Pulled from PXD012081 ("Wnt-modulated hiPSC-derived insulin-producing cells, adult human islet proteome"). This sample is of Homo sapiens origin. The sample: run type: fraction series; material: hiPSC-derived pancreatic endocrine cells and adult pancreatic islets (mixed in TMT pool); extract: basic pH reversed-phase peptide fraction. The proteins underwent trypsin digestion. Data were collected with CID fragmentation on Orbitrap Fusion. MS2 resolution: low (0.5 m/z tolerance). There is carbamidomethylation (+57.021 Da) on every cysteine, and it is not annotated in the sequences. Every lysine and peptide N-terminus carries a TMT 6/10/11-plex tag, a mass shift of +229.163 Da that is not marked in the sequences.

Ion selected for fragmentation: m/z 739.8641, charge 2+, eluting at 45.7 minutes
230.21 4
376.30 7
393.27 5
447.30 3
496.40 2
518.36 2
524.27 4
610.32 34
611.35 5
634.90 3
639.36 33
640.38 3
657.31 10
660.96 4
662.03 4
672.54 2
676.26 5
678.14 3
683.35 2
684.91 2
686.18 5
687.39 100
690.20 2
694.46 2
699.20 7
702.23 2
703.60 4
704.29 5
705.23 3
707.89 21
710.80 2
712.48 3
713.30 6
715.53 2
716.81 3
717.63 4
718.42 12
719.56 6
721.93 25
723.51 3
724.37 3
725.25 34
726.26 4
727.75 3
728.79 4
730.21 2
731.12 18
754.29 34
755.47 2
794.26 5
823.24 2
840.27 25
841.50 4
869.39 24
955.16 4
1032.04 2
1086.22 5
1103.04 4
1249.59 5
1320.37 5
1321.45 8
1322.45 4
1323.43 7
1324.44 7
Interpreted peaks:
376.30: y1
447.30: y2
610.32: y3
725.25: y4
840.27: y5
393.27: b1
524.27: b2
639.36: b3
754.29: b4
869.39: b5
731.12: precursor-H2O 2+
640.38: b3 isotope
755.47: b4 isotope
Leading candidate: YMDN[+0.9840]DYAK - almost certain
PTMs: deamidation on N4 | Calculated monoisotopic mass: 1477.7165 Da | Matched intensity: 40% | Bonds covered: 7 of 7 | Neutral mass: 1477.714 Da